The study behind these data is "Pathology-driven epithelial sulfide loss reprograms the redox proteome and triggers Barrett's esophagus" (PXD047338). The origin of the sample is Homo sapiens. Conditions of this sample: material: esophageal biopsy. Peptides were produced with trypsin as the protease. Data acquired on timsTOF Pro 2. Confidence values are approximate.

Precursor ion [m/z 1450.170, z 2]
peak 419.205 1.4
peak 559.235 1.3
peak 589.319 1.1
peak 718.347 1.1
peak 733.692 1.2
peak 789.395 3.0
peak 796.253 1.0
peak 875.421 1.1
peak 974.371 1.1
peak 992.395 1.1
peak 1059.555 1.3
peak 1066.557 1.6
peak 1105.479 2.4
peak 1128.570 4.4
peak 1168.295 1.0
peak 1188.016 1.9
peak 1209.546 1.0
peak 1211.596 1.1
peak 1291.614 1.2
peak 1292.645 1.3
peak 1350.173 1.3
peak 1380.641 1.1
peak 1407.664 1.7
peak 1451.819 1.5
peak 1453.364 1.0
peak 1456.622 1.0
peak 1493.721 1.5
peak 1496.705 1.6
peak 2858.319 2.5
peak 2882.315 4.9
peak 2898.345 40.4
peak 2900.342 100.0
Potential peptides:
#1 DSEM[Oxidation]GQQSLLFQIDYPEIAEGIM[Oxidation]PR [90%]
Mods: oxidation on M4 and oxidation on M23
Molecular formula: C125H195N31O44S2
Bond coverage: 9 of 24
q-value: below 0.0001
From protein: Splicing factor 3A subunit 2 (SF3A2, Q15428)
Protein's organism: Homo sapiens
Neutral mass: 2898.325 Da
Order not shown by the fragments: D1-L9, F11-I13, P16-I18, G21-I22, M23-R25
Marked peaks: y3 at 419.205, y5 at 589.319, y6 at 718.347, y7 at 789.395, b9-H2O at 974.371, b9 at 992.395, b10 at 1105.479, y10 at 1128.570, y11 at 1291.614, b13 at 1493.721